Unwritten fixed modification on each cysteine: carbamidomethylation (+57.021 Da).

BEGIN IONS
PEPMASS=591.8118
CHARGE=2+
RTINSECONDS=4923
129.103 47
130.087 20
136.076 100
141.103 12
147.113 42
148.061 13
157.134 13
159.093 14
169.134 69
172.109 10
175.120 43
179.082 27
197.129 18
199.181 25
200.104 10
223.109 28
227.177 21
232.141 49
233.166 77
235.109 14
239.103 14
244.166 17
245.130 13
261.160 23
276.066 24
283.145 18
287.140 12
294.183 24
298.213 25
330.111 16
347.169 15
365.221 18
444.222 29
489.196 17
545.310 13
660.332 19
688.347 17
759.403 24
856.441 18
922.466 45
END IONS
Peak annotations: {"Y immonium": 136.076, "y1": 175.120, "a2": 233.166, "b2": 261.160, "y4": 545.310, "y5": 660.332, "y6": 759.403, "y7": 922.466}
Sequence: LFYVDQELR (prob. 0.99)
Modifications: none
Precursor error: +0.8 ppm
Intensity explained: 33%
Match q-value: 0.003
Source protein: Ubiquitin-like domain-containing protein (A0A8R2AP81)
Position in protein: 412-420
Protein's organism: Bombyx mori
Measured neutral mass: 1181.609 Da

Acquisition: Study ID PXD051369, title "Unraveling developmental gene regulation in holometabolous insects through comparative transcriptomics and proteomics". The sample under study is from Bombyx mori. Sample conditions: material: whole animal; time: pupa, day 3 post-pupation; stage: pupa. Enzymatic digestion was performed using trypsin. Acquired on Orbitrap Exploris 480 with HCD.